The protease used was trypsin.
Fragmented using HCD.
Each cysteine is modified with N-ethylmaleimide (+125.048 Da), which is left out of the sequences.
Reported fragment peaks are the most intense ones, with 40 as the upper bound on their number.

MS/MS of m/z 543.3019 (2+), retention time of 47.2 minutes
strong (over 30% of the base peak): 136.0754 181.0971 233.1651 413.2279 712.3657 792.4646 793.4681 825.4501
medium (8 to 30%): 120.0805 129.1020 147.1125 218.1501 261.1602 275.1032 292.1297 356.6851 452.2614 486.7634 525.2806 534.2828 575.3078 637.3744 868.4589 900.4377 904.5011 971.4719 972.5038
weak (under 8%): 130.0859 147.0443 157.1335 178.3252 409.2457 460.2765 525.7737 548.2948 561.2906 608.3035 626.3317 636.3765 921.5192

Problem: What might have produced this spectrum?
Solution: IFIHDIEAK - 0.99

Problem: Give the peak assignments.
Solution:
ion	m/z
immonium F	120.0805
y1-H2O	129.1020
y1-NH3	130.0859
y1	147.1125
y2	218.1501
a2	233.1651
b2	261.1602
y6++	356.6851
y7++	413.2279
y4	460.2765
y8++	486.7634
y5	575.3078
b5	626.3317
y6	712.3657
y7	825.4501
b7	868.4589